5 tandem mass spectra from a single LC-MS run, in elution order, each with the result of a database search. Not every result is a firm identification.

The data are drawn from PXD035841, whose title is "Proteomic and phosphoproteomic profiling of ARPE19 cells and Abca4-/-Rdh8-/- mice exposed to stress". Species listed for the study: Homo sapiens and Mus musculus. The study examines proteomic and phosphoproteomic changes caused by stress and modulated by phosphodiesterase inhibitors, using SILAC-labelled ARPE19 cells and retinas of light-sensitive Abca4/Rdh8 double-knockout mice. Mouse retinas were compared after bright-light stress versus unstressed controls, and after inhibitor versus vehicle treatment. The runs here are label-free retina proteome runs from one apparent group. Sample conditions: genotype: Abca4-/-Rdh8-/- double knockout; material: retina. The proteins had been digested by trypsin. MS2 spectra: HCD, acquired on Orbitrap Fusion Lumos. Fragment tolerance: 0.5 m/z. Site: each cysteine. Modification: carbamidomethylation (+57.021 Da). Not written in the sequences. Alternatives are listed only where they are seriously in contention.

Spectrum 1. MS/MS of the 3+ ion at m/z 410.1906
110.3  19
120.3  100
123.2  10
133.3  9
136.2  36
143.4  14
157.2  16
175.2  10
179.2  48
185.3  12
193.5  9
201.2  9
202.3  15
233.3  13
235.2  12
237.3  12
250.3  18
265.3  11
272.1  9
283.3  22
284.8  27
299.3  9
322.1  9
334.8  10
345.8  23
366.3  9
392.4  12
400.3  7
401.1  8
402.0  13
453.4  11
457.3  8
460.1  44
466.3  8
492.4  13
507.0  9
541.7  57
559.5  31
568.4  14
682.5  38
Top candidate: FYVHNDMFR
Confidence in the match: probable, 90%
Annotated peaks:
110.3 → H immonium
120.3 → F immonium
136.2 → Y immonium
157.2 → y1-H2O
175.2 → y1
265.3 → b4-H2O++
283.3 → a2
284.8 → y4++
453.4 → y3
460.1 → y7++
541.7 → y8++
568.4 → y4
682.5 → y5

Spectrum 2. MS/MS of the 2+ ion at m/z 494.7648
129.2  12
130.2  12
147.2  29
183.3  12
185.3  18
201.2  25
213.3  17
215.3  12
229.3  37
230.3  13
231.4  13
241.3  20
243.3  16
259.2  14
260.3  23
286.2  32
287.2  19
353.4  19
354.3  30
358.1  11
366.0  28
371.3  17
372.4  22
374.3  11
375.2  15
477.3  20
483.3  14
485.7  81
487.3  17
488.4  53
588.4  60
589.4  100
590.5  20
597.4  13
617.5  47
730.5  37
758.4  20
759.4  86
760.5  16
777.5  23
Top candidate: EELEEVIK
Confidence in the match: likely, 80%
Annotated peaks:
129.2 → y1-H2O
130.2 → y1-NH3
147.2 → y1
241.3 → b2-H2O
243.3 → y2-NH3
259.2 → b2
260.3 → y2
354.3 → b3-H2O
366.0 → y6++
372.4 → b3
483.3 → b4-H2O
485.7 → p-H2O++
488.4 → y4
617.5 → y5
730.5 → y6

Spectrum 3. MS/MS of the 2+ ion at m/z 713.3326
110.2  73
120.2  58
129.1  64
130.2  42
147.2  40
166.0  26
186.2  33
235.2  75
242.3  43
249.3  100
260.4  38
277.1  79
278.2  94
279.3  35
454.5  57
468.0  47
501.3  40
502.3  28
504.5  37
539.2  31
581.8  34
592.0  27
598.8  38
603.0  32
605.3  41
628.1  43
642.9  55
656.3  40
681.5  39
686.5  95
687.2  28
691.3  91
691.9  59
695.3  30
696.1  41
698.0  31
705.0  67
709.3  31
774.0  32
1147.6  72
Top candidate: FEDCTSPETVIK
Confidence in the match: likely, 75%
Annotated peaks:
129.1 → y1-H2O
147.2 → y1
242.3 → y2-H2O
249.3 → a2
260.4 → y2
277.1 → b2
686.5 → y6

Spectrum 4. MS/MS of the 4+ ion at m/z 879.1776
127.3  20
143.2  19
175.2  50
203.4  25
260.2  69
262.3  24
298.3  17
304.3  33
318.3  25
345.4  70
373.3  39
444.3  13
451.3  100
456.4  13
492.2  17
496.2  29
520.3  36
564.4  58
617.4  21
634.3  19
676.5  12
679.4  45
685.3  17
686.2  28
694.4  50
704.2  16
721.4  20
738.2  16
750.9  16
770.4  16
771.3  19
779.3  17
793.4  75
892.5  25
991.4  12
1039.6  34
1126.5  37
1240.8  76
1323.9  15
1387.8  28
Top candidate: no reliable match

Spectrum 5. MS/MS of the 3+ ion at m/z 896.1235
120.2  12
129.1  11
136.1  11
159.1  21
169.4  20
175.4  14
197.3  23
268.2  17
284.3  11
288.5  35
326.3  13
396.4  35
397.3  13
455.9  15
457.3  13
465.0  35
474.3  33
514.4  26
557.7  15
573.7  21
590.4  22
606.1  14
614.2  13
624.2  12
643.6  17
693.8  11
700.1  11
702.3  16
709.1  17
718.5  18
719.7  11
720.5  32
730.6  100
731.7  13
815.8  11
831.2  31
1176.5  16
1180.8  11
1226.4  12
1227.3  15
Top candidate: not identified